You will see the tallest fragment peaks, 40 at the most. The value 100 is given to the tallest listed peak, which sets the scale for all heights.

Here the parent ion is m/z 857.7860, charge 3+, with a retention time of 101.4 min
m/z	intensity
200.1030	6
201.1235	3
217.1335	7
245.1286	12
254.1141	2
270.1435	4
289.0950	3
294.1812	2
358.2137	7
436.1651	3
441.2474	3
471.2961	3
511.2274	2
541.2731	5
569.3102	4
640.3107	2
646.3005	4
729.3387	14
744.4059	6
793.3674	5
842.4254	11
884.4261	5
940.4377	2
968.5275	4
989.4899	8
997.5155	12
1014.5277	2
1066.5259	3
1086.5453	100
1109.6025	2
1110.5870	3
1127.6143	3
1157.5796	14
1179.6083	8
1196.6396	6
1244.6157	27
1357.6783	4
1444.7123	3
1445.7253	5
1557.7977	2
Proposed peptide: QAASGNKPFILSLSAPFIC(cam)QFFK
Chance of being right: 0.99
Lower-ranked matches: none
PTMs: carbamidomethylation on C19; Error: +0.2 ppm; Explained intensity: 90%; Cleavages seen: 13 of 22; Source protein: adenosine kinase (SMACR_08849, A0A8S8ZX77); Residues: 291-313; Precursor neutral mass: 2570.336 Da
Assigned peaks:
200.1030	6	b2
201.1235	3	int(LS)
217.1335	7	int(PF-CO)
245.1286	12	int(PF)
254.1141	2	b3-NH3
270.1435	4	?
289.0950	3	int(C(cam)Q)
294.1812	2	y2
358.2137	7	int(PFI)
436.1651	3	int(C(cam)QF)
441.2474	3	y3
471.2961	3	int(PFIL)
511.2274	2	b6-H2O
541.2731	5	?
569.3102	4	y4
640.3107	2	b7-NH3
646.3005	4	int(PFIC(cam)Q)
729.3387	14	y5
744.4059	6	?
793.3674	5	int(PFIC(cam)QF)
842.4254	11	y6
884.4261	5	b9-NH3
940.4377	2	?
968.5275	4	?
989.4899	8	y7
997.5155	12	b10-NH3
1014.5277	2	b10
1066.5259	3	?
1086.5453	100	y8
1109.6025	2	b11-H2O
1110.5870	3	b11-NH3
1127.6143	3	b11
1157.5796	14	y9
1179.6083	8	?
1196.6396	6	b12-H2O
1244.6157	27	y10
1357.6783	4	y11
1444.7123	3	y12
1445.7253	5	y12 iso1
1557.7977	2	y13

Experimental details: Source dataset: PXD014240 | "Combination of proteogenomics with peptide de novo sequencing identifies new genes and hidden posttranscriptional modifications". This one is from Sordaria macrospora. The sample: strain: R19027 (wild type); genotype: wild type; genome: PRJNA391581; material: mycelium; time: 7 days; medium: BMM liquid medium; method: trypsin digestion, pH 8. The enzyme used for digestion was trypsin.